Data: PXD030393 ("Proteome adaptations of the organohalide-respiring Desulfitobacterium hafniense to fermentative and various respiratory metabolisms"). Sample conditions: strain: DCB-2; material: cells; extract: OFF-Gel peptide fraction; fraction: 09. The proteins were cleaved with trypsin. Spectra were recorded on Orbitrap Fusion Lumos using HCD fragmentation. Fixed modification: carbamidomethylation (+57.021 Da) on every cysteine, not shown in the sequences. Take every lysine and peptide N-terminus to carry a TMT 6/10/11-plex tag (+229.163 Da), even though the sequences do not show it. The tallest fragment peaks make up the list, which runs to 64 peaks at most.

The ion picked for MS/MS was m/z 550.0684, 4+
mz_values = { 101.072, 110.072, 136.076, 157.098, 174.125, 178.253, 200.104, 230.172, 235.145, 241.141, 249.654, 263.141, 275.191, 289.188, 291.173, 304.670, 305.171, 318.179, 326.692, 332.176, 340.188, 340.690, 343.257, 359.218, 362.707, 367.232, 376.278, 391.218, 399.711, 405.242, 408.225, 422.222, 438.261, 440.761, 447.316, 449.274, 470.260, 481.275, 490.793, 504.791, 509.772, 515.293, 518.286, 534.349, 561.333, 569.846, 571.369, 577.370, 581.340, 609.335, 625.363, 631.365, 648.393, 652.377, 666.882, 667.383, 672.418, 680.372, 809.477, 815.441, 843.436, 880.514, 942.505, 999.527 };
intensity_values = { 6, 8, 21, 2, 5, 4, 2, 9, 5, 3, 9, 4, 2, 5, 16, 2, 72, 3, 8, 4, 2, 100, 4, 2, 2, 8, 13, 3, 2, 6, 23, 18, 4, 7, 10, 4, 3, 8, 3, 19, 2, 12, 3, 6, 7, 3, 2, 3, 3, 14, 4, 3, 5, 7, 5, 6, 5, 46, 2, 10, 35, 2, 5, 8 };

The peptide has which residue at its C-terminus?
Residue: lysine (K).

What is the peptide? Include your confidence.
VEITHAQLQTAQNSAK
Chance of being right: 99%
Close rivals: none

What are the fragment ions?
immonium Q: 101.07
immonium H: 110.07
tag ion: 230.17
y1: 376.28
b5^2: 405.24
b6^2: 440.76
y2: 447.32
b7^2: 504.79
y3: 534.35
b8^2: 561.33
b3: 571.37
b9^2: 625.36
y4-NH3: 631.37
y4: 648.39
b10-H2O^2: 666.88
b10-H2O^2 M+1: 667.38
b4: 672.42
b5: 809.48
b6: 880.51

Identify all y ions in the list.
y1, y2, y3 and y4.

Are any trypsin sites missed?
It has none.

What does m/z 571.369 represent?
The signal at m/z 571.369 is annotated b3: the first 3 residues (VEI), charge 1+.

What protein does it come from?
Secretion protein HlyD family protein (Dhaf_2016, B8FRD8), residues 366 to 381.